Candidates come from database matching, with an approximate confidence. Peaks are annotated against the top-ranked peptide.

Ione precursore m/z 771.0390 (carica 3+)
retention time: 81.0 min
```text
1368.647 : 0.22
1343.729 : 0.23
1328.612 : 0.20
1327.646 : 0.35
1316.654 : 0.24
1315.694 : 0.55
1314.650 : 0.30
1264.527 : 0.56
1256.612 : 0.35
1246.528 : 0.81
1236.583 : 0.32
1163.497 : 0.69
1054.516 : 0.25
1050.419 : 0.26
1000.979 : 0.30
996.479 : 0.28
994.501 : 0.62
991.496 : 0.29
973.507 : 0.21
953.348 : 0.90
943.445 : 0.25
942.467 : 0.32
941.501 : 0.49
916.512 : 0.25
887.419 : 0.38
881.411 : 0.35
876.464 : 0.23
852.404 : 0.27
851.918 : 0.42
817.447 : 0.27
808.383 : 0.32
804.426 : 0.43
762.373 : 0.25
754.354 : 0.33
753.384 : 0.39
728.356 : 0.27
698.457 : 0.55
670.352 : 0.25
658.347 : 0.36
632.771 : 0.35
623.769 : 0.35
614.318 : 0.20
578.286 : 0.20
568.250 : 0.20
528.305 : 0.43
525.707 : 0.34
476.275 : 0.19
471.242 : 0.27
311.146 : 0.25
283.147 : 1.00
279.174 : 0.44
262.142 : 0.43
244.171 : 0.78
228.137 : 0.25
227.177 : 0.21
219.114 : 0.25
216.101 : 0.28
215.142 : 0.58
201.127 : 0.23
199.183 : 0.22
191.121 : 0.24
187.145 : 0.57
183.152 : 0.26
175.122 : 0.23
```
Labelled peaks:
187.145  y3++ +LLK
698.457  y6 +PLD
1256.612  y10
1327.646  y11 +A
728.356  y13++ +GA
808.383  y14++ +C(+57.02)
887.419  y16++ +AS
1000.979  y19++ +GGL
311.146  b2 +YF
283.147  a2
Rank 1: YFGGLASC(+57.02)GAAC(+57.02)C(+57.02)THPLDLLK (90%)
Formula: C100H155N27O30S3
Calculated mass: 2310.0595 Da
Mass error: +15.4 ppm
Bonds covered: 8 of 20
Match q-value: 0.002
Source protein: Mitochondrial dicarboxylate carrier (SLC25A10, Q9UBX3)
Organism: Homo sapiens
Observed mass: 2310.095 Da
Termini: one end was not made by the enzyme
Residues the ladder does not order: Y1-F2, G3-L5, A6-S7, G9-A10, C12-H15, P16-D18, L19-K21

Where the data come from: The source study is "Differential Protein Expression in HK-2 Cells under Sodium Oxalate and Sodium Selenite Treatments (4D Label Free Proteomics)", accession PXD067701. The sample was sourced from Homo sapiens. Recorded for this sample: strain: HK-2; material: cells. Peptides were produced with trypsin as the protease. Instrument and fragmentation method: Q Exactive, HCD.